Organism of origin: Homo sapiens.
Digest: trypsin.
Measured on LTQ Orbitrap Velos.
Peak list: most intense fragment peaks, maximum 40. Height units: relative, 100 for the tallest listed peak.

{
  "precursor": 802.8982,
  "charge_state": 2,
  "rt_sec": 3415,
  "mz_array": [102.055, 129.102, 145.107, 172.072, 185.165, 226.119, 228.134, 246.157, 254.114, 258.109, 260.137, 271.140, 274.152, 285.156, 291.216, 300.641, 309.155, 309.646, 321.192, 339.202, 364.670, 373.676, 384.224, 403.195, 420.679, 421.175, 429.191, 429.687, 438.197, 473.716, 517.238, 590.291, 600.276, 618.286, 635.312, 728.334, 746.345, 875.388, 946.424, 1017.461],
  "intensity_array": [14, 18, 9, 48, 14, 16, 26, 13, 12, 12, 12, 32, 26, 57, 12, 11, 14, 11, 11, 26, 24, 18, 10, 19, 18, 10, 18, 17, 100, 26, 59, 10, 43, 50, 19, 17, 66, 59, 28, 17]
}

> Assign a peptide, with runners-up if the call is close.
(+144.10)-EENTQEAAVLNGVS
Estimated confidence: near certain, 99%

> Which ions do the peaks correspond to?
102.06 (imm. E) | 246.16 (a1) | 271.14 (int(NGV)) | 274.15 (b1) | 285.16 (int(LNG)) | 384.22 (int(VLNG)) | 403.20 (b2) | 517.24 (b3) | 590.29 (a4) | 600.28 (b4-H2O) | 618.29 (b4) | 728.33 (b5-H2O) | 746.35 (b5) | 875.39 (b6) | 946.42 (b7) | 1017.46 (b8)